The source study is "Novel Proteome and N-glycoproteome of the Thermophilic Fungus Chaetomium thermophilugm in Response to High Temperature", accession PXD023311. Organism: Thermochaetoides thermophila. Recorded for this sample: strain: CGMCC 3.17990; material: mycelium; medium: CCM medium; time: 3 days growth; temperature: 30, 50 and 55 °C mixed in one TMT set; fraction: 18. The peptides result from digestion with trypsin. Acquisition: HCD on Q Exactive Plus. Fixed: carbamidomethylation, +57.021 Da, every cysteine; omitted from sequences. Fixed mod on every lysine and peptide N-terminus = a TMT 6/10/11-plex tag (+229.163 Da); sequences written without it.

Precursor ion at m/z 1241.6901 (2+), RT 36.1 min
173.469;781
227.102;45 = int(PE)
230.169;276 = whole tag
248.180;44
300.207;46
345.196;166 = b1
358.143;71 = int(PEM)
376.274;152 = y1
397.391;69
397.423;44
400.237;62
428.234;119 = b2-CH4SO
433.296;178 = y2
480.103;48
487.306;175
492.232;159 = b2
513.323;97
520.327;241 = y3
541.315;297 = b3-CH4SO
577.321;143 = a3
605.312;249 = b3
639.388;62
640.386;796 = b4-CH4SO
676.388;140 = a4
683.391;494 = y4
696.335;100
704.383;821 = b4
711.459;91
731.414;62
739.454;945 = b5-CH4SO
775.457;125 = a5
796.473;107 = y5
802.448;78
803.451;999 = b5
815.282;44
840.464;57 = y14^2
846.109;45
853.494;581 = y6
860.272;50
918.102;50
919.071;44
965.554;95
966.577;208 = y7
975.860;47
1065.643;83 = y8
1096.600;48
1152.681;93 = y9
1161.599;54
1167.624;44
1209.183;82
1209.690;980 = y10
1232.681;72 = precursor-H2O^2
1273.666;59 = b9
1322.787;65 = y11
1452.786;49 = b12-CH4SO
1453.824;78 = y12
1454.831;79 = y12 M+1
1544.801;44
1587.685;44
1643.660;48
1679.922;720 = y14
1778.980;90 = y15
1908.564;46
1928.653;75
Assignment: DM(ox)IVVPEMIGSVIGIYSGK
Probability correct: 0.99
Calculated mass: 2481.3629 Da | Precursor error: +1.1 ppm | Share of listed intensity explained: 79% | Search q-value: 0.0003 | Protein match: 40S ribosomal protein s15-like protein (CTHT_0009120, G0S084) | Residues: 90-108 | Residues the ladder does not order: P6-E7